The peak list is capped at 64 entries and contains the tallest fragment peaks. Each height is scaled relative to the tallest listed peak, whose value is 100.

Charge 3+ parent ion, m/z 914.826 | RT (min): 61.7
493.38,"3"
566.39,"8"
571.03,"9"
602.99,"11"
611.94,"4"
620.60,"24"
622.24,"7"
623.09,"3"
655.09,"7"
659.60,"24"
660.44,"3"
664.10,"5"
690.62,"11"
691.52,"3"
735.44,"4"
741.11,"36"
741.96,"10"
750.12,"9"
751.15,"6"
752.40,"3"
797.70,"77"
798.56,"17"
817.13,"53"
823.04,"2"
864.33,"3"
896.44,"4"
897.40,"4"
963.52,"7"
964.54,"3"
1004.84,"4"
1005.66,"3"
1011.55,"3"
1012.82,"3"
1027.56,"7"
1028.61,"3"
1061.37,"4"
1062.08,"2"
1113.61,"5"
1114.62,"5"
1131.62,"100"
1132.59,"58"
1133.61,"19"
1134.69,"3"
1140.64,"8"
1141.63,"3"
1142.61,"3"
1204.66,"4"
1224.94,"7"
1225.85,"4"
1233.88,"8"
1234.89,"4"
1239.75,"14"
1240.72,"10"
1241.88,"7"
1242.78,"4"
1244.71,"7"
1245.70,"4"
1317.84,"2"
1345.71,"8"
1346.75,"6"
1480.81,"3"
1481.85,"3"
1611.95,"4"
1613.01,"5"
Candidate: YLPPETQVVLVSATLPAEVLEMTNK (prob. 90%)
Modifications: none; Elemental formula: C124H204N28O39S; Explained intensity: 66%; Backbone bonds with an ion: 11 of 24; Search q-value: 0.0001; Protein: RNA helicase (CHLRE_03g199647v5, A0A2K3DZM1); Residues: 195-219; Residues the ladder does not order: Y1-L2, P3-V9, S12-A13, P16-A17, E18-V19, M22-K25
Peak annotations: {"y_4": 493.38, "y_5 +E": 622.24, "y_6 +L": 735.44, "y_8 +EV": 963.52, "y_10 +PA": 1131.62, "y_10^2+": 566.39, "y_11 +L": 1244.71, "y_12 +T": 1345.71, "y_23^2+": 1233.88, "b_9": 1027.56, "b_10 +L": 1140.64, "b_10^2+": 571.03, "b_11 +V": 1239.75, "b_11^2+": 620.60, "b_14^2+ +SAT": 750.12, "b_15 +L": 1611.95, "y_10-H2O": 1113.61, "b_13-H2O^2+": 690.62, "b_14-H2O": 1480.81, "b_14-NH3": 1481.85, "b_14-H2O^2+": 741.11, "b_15-H2O^2+": 797.70, "y_5 M+1": 623.09, "y_8 M+1": 964.54, "b_9 M+1": 1028.61, "y_10 M+1": 1132.59, "b_10 M+1": 1141.63, "b_11 M+1": 1240.72, "y_11 M+1": 1245.70, "y_12 M+1": 1346.75, "b_15 M+1": 1613.01}

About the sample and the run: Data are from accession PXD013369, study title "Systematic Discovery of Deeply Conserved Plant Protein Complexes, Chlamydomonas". organism=Chlamydomonas reinhardtii. Recorded for this sample: run type: fraction series; material: whole cells; fraction: 50. Enzyme: trypsin. For these spectra the fragmentation method was CID. Fragments were measured at unit resolution, so match them within 0.5 m/z.